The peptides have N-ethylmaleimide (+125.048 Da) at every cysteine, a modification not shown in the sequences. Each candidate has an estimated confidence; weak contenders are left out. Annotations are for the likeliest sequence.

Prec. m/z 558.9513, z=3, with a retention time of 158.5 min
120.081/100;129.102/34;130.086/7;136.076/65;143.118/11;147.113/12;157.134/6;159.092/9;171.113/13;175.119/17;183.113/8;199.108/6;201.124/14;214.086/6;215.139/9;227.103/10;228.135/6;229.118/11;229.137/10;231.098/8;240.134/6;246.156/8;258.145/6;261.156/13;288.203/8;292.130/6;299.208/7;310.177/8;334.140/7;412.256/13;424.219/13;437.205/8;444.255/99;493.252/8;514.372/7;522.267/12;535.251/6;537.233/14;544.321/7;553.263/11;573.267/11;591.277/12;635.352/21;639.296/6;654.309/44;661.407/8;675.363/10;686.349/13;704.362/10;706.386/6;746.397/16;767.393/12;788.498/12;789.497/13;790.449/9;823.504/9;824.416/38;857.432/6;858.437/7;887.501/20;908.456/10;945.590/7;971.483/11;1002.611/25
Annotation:
  147.113 y1 +K
  261.156 y2 +N
  424.219 y3 +Y
  553.263 y4 +E
  654.309 y5 +T
  767.393 y6 +I
  824.416 y7 +G
  971.483 y8 +F
  258.145 b2 +EK
  591.277 b5 +FDA
  704.362 b6 +I
  908.456 b8 +FG
  129.102 y1-H2O
  130.086 y1-NH3
  535.251 y4-H2O
  240.134 b2-H2O
  573.267 b5-H2O
  686.349 b6-H2O
  143.118 internal GI-CO
  171.113 internal GI
  215.139 internal IT
  231.098 internal TE
  334.140 internal FDA
  120.081 immonium F
  136.076 immonium Y
Proposed sequence: EKFDAIFGITEYNK
Confidence in the match: high, 99%
Mods: none
Formula: C78H115N17O24
Bonds covered: 10 of 13
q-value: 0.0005
Precursor neutral mass: 1673.832 Da
Order taken from the database: E1-K2, F3-A5

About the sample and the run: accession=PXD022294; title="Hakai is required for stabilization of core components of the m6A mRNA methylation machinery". Derived from Drosophila melanogaster. Experimental condition: strain: S2R+; material: cells; genotype: control knockdown (lacZ dsRNA). Protein cleavage by trypsin. These are HCD spectra acquired on Q Exactive Plus.